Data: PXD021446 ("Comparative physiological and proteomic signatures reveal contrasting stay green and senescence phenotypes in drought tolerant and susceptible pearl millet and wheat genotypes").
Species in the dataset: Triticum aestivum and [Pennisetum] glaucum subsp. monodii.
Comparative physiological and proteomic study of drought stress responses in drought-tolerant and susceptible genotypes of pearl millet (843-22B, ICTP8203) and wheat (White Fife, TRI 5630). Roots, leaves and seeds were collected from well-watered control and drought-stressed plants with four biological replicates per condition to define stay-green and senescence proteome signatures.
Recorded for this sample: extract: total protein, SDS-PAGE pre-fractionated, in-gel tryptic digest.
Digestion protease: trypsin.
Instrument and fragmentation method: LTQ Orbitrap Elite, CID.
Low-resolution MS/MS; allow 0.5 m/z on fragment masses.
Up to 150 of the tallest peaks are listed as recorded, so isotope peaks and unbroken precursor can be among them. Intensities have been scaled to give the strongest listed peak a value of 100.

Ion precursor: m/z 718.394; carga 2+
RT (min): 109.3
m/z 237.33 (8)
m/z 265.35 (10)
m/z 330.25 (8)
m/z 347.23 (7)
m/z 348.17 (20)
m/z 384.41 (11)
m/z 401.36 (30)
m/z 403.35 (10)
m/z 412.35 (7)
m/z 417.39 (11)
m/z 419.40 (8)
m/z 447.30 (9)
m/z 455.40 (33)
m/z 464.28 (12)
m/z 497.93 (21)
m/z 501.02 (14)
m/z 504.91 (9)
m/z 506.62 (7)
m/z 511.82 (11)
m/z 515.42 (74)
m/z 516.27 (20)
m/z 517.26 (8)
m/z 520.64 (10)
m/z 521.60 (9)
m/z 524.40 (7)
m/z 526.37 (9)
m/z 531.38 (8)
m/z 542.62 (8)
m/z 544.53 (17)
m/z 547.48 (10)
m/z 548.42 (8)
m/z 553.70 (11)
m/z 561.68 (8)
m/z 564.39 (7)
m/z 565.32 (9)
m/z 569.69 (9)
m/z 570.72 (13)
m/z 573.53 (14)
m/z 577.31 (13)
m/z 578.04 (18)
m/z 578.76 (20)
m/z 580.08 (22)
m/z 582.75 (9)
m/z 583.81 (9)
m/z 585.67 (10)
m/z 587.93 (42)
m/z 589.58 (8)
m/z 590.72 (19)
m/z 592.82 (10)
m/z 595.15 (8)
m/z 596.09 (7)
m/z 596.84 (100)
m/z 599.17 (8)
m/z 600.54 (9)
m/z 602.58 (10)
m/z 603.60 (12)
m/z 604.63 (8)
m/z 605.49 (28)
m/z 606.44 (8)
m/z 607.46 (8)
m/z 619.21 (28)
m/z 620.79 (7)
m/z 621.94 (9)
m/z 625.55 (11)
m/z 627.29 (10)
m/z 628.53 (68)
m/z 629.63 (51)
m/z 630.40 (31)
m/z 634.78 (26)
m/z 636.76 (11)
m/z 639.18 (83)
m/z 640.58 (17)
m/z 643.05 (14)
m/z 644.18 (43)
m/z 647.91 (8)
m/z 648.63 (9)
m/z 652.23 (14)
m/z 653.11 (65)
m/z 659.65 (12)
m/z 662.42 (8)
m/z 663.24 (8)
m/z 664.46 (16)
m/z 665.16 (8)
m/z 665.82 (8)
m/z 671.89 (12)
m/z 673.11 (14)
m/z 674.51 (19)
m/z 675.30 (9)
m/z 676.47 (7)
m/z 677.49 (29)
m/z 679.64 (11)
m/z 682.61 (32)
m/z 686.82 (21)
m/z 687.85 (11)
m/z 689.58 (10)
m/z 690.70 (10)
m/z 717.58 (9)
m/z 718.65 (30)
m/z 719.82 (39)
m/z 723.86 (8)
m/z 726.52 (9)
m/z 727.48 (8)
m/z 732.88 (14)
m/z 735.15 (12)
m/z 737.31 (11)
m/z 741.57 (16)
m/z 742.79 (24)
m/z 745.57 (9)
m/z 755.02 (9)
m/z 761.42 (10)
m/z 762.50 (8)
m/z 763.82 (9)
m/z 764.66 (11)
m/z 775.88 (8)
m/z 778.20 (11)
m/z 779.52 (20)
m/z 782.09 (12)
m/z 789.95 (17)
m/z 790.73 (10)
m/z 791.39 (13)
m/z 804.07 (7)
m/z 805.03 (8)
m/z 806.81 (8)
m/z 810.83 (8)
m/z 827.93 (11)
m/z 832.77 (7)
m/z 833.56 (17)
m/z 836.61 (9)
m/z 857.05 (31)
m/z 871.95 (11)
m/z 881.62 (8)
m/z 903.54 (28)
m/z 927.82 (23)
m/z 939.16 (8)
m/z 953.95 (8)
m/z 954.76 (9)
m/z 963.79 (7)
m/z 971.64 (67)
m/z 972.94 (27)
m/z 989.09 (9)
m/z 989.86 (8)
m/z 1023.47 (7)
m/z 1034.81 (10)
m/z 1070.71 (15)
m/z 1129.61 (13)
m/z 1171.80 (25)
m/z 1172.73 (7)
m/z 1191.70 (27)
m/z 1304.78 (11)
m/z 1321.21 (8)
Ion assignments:
y3 +RLL	401.36
y4 +N	515.42
y5 +L	628.53
y6 +L	741.57
y8 +DD	971.64
y9 +V	1070.71
y10 +T	1171.80
b2 +YT	265.35
b10	1191.70
b11 +L	1304.78
b11^2+	653.11
b3-H2O	348.17
b4-H2O	447.30
b8-H2O	903.54
a2	237.33
y4 isotope	516.27
y10 isotope	1172.73
Possible identities:
#1 YTTVDDLLNRLL (firm, 99%)
Chemical formula: C64H106N16O21; Calculated monoisotopic mass: 1434.7718 Da; Matched intensity: 21%; Bond coverage: 9 of 11; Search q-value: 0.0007; From protein: NmrA-like domain-containing protein (CFC21_012430, A0A9R1IWX8)